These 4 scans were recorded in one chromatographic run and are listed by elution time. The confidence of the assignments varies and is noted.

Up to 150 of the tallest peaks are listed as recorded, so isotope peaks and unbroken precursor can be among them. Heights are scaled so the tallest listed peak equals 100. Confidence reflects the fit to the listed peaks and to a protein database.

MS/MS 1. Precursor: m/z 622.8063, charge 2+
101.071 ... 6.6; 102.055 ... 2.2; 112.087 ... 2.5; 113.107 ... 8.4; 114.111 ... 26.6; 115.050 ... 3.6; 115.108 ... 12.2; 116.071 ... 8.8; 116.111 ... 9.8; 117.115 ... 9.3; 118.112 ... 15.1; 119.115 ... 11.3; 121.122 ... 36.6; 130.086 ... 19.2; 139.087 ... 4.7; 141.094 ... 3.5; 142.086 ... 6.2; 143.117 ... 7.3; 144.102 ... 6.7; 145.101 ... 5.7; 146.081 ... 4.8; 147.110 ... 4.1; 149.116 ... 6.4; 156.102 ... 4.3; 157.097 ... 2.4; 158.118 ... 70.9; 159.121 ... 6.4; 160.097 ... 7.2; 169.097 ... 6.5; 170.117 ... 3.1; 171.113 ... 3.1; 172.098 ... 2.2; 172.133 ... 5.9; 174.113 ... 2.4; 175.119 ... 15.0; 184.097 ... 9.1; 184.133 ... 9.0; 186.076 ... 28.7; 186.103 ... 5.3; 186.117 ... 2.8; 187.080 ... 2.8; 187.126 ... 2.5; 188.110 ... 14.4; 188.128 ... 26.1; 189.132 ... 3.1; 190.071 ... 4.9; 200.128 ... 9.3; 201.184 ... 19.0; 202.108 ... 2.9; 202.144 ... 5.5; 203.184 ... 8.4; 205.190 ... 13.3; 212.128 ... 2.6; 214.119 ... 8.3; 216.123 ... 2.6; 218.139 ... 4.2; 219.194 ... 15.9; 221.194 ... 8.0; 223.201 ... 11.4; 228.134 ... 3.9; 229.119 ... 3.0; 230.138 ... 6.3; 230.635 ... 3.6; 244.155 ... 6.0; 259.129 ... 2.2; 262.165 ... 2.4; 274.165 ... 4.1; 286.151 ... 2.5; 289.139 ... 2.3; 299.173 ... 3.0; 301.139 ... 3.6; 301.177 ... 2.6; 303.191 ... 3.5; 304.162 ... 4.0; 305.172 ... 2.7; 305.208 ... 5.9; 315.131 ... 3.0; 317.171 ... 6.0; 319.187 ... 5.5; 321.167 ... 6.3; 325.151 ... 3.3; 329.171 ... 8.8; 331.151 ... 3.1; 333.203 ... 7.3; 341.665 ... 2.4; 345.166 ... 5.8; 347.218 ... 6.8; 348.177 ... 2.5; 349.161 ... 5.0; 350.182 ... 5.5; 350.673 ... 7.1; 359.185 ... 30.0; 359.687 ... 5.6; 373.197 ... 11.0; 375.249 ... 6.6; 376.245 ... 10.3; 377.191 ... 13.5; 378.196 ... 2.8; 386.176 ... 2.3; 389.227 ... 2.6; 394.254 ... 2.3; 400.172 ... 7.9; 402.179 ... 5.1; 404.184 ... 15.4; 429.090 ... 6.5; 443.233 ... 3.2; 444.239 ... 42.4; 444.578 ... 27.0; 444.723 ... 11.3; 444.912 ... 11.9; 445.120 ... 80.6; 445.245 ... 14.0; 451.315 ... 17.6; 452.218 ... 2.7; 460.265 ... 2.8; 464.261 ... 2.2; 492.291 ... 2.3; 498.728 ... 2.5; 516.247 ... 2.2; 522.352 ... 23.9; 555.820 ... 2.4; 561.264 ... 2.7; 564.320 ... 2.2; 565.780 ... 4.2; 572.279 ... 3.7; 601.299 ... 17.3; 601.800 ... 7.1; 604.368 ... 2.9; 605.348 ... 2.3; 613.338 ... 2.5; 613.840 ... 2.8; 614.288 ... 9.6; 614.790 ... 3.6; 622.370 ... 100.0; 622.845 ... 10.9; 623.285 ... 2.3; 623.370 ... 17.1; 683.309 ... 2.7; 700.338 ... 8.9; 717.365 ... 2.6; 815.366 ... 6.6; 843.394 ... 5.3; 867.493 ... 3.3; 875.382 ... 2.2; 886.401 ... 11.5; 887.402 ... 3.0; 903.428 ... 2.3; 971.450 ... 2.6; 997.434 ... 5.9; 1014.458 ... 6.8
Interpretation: no confident match

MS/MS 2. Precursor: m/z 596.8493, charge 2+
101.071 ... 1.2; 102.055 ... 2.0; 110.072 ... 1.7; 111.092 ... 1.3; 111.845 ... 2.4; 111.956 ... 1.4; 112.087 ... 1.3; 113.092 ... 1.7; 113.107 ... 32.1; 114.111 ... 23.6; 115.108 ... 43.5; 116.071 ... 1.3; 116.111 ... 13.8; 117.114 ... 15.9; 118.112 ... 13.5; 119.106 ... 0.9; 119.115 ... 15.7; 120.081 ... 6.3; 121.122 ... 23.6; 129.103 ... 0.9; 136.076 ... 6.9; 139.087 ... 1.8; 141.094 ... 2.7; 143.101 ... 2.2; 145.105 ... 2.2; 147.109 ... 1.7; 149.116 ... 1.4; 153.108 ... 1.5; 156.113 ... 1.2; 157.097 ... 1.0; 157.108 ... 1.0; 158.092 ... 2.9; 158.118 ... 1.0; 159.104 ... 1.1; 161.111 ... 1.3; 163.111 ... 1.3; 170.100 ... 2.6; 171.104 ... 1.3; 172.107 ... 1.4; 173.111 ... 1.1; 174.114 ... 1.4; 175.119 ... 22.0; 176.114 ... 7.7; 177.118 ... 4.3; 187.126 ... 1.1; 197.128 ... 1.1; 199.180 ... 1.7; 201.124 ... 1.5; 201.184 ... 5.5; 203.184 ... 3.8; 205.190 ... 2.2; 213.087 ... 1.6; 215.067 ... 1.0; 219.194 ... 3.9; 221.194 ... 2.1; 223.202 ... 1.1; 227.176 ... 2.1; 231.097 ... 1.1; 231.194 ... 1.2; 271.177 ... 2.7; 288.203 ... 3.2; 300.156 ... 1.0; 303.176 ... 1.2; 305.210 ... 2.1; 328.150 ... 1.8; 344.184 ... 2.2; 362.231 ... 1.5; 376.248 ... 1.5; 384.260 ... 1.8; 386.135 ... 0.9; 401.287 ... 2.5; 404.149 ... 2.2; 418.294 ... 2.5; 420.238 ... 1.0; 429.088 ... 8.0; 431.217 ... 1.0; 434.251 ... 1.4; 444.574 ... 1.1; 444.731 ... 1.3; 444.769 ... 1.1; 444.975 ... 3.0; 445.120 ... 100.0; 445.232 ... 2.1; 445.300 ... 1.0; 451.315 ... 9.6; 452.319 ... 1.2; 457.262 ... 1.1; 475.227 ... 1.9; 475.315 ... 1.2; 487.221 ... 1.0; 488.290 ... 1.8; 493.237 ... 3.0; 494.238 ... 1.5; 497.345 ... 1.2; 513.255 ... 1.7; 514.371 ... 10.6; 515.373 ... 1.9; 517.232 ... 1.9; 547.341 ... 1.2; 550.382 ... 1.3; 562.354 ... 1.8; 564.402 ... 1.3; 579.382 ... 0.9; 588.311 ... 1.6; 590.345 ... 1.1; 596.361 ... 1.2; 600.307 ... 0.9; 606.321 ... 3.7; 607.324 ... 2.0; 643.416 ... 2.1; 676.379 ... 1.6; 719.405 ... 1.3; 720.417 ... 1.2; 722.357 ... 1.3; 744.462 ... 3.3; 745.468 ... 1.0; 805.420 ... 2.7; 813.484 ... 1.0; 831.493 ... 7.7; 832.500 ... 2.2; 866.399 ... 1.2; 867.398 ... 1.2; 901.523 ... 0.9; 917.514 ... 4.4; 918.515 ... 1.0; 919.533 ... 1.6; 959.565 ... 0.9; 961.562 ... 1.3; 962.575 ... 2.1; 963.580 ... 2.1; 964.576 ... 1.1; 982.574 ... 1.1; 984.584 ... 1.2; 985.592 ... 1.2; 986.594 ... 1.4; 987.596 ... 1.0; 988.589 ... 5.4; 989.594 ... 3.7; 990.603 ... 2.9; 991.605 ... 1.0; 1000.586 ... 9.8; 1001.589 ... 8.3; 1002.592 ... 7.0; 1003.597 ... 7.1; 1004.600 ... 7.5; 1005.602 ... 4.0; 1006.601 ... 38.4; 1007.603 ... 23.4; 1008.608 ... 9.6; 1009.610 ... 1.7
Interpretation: not identified

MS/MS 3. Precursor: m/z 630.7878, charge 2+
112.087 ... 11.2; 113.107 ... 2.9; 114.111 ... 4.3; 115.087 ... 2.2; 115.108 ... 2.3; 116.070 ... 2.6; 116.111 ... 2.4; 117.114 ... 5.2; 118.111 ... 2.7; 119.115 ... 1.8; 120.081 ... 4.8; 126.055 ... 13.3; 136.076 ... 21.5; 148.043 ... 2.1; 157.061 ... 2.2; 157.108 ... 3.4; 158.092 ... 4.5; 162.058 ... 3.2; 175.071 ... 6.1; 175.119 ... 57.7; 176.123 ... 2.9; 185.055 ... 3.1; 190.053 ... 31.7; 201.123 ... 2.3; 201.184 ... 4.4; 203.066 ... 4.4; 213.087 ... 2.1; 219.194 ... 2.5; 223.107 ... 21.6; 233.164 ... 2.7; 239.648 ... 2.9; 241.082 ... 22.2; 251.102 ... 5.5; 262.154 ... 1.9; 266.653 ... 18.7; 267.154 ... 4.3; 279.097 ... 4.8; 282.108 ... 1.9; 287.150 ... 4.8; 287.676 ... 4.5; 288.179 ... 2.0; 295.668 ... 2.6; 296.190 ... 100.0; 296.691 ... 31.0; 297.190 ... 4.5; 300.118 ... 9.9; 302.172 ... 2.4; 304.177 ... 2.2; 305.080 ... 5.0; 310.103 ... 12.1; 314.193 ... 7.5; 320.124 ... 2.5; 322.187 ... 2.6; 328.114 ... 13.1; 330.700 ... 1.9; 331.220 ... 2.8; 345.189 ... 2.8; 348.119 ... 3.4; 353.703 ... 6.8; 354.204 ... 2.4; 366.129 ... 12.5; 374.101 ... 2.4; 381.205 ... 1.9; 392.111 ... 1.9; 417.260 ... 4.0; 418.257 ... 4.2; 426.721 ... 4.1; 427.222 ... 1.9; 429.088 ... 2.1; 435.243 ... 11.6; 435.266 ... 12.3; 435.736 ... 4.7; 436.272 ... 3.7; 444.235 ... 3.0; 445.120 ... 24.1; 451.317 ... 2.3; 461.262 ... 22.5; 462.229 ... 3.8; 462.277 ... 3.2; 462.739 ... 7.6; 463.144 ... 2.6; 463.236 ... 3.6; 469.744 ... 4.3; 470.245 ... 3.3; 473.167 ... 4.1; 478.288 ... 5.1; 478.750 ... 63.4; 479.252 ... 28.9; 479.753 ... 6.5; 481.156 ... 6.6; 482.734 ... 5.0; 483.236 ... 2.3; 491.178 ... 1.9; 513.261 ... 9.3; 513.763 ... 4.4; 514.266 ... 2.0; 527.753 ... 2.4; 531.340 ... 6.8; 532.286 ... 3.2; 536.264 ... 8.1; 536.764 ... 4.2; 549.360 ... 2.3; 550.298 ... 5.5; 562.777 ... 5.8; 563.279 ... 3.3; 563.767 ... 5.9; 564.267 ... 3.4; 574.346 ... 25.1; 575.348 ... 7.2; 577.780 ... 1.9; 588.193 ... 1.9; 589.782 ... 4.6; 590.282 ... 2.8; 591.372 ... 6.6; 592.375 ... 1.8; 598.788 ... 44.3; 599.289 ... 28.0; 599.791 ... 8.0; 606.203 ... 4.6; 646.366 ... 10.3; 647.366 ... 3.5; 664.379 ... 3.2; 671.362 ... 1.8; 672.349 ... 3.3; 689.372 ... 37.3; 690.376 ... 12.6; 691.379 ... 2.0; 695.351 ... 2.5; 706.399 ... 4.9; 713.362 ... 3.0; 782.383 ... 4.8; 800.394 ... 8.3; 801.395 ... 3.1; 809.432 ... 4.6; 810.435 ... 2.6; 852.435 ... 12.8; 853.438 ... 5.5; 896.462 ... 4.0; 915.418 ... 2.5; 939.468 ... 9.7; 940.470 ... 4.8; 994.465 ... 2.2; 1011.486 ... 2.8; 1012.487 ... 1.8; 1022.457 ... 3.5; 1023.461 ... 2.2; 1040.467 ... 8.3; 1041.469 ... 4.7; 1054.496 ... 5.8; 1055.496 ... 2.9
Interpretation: (+42.01)-M(+15.99)DSYDLFRR 0.95
Modifications: acetylation on the N-terminus and oxidation on M1 | Chemical formula: C54H81N15O18S | Calculated monoisotopic mass: 1259.5605 Da | Intensity explained: 70%
What each peak is: 112.087 immonium R-NH3, 113.107 reporter, 114.111 reporter, 115.108 reporter, 116.111 reporter, 117.114 reporter, 118.111 reporter, 119.115 reporter, 136.076 immonium Y, 157.108 y1-H2O, 158.092 y1-NH3, 162.058 a1, 175.071 int DS-CO, 175.119 y1, 176.123 y1 isotope, 185.055 int DS-H2O, 190.053 b1, 203.066 int DS, 223.107 int SY-CO, 241.082 b2-CH4SO, 251.102 int SY, 279.097 int YD, 287.676 y4-NH3++, 288.179 y4-NH3++ isotope, 296.190 y4++, 296.691 y4++ isotope, 297.190 y4++ 2nd isotope, 304.177 int FR, 305.080 b2, 314.193 y2-NH3, 328.114 b3-CH4SO, 331.220 y2, 345.189 y5-NH3++, 348.119 int DSY-H2O, 353.703 y5++, 354.204 y5++ isotope, 366.129 int DSY, 374.101 b3-H2O, 392.111 b3, 417.260 int LFR, 426.721 y6-NH3++, 427.222 y6-NH3++ isotope, 461.262 y3-NH3, 469.744 y7-H2O++, 470.245 y7-H2O++ isotope, 478.288 y3, 478.750 y7++, 479.252 y7++ isotope, 479.753 y7++ 2nd isotope, 481.156 int DSYD, 491.178 b4-CH4SO, 527.753 y8-NH3++, 532.286 int DLFR, 536.264 y8++, 536.764 y8++ isotope, 574.346 y4-NH3, 575.348 y4-NH3 isotope, 591.372 y4, 592.375 y4 isotope, 598.788 p-CH4SO++, 599.289 p-CH4SO++ isotope, 599.791 p-CH4SO++ 2nd isotope, 606.203 b5-CH4SO, 689.372 y5-NH3, 690.376 y5-NH3 isotope, 691.379 y5-NH3 2nd isotope, 706.399 y5, 852.435 y6-NH3, 853.438 y6-NH3 isotope, 939.468 y7-NH3, 940.470 y7-NH3 isotope, 1022.457 b8-CH4SO, 1023.461 b8-CH4SO isotope, 1054.496 y8-NH3, 1055.496 y8-NH3 isotope

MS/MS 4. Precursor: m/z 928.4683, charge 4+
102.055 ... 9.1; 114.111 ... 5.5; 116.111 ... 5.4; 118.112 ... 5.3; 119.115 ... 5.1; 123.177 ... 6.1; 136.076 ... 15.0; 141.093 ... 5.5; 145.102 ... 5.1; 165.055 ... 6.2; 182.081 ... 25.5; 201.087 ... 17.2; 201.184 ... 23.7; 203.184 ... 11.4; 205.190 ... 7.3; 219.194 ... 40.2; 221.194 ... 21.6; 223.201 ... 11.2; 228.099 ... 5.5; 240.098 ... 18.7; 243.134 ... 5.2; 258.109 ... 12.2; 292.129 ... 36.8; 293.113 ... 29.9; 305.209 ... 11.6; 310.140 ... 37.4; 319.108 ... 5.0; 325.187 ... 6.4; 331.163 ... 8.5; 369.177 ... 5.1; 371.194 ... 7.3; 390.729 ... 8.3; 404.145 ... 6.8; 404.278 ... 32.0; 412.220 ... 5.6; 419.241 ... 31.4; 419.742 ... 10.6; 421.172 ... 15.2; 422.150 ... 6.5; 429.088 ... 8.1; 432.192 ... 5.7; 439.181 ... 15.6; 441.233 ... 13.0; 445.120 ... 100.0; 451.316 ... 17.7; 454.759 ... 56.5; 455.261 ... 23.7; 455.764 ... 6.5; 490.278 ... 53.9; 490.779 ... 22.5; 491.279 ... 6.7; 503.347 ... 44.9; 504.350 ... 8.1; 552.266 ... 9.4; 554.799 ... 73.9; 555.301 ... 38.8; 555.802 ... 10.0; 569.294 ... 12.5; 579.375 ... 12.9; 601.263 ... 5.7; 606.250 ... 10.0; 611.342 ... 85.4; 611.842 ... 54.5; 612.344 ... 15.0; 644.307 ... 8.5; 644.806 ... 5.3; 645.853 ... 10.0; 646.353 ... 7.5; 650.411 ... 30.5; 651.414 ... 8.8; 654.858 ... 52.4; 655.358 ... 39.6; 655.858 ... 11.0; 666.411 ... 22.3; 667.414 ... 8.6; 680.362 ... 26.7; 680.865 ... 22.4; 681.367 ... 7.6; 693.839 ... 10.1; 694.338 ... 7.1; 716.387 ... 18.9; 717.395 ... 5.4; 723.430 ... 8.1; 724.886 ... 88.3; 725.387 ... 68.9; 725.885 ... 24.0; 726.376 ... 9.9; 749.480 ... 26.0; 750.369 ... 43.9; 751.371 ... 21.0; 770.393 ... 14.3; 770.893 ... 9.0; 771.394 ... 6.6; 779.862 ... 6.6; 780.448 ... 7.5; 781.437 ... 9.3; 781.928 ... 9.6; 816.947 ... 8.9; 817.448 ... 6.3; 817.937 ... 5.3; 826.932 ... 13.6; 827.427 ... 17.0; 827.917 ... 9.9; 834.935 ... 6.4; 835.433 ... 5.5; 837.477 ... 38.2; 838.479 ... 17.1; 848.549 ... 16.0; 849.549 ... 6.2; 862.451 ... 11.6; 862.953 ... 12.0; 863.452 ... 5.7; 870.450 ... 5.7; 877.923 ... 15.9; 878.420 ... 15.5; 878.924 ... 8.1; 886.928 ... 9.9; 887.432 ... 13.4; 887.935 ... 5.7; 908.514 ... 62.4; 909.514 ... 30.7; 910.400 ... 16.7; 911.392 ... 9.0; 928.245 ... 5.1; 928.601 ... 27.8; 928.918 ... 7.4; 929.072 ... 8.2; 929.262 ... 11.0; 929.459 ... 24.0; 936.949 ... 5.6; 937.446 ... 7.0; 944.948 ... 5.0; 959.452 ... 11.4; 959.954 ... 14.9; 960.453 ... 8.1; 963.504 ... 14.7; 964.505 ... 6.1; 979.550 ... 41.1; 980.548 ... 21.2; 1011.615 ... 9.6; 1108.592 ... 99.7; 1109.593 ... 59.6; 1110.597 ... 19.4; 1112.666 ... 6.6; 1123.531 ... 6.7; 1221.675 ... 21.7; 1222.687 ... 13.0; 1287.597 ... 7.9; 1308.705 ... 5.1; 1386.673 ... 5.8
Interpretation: not identified

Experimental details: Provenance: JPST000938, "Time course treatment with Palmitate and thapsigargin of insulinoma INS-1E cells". The analysed material came from Rattus rattus. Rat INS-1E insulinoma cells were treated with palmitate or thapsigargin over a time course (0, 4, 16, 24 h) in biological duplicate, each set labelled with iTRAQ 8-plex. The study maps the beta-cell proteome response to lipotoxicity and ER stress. Sample conditions: material: INS-1E insulinoma cells; strain: INS-1E. Protein digestion was performed with trypsin. The mass spectrometer used was LTQ Orbitrap Velos, with HCD as the fragmentation method.